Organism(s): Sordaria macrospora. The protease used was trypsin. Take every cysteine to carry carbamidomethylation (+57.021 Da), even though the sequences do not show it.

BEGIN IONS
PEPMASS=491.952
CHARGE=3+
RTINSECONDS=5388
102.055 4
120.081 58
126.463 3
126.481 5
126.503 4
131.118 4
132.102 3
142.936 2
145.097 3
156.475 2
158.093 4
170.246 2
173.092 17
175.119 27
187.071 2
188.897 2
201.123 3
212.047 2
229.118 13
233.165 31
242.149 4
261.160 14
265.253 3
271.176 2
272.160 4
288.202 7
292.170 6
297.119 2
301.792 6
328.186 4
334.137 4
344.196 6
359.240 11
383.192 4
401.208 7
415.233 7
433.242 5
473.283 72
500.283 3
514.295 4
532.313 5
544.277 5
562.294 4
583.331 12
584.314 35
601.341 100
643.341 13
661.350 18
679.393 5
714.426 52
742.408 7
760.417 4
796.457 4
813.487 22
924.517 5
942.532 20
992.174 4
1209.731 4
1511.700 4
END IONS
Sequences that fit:
  FLTAVEVLQNALR, probability 99%
Mods: none | Formula: C67H112N18O19 | Monoisotopic mass: 1472.8351 Da | Cleavages seen: 10 of 12 | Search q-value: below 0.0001 | Protein's organism: Sordaria macrospora | Neutral mass: 1472.834 Da
Peak identities: 102.055 is imm E, 120.081 is imm F, 145.097 is int(TA-CO), 158.093 is y_1-NH3, 173.092 is int(TA), 175.119 is y_1, 201.123 is int(VE-CO), 229.118 is int(VE), 233.165 is a_2, 242.149 is int(LQ), 261.160 is b_2, 271.176 is y_2-NH3, 272.160 is int(TAV), 288.202 is y_2, 328.186 is int(VEV), 344.196 is b_3-H2O, 359.240 is y_3, 415.233 is b_4-H2O, 433.242 is b_4, 473.283 is y_4, 514.295 is b_5-H2O, 532.313 is b_5, 584.314 is y_5-NH3, 601.341 is y_5, 643.341 is b_6-H2O, 661.350 is b_6, 714.426 is y_6, 742.408 is b_7-H2O, 760.417 is b_7, 796.457 is y_7-NH3, 813.487 is y_7, 924.517 is y_8-H2O, 942.532 is y_8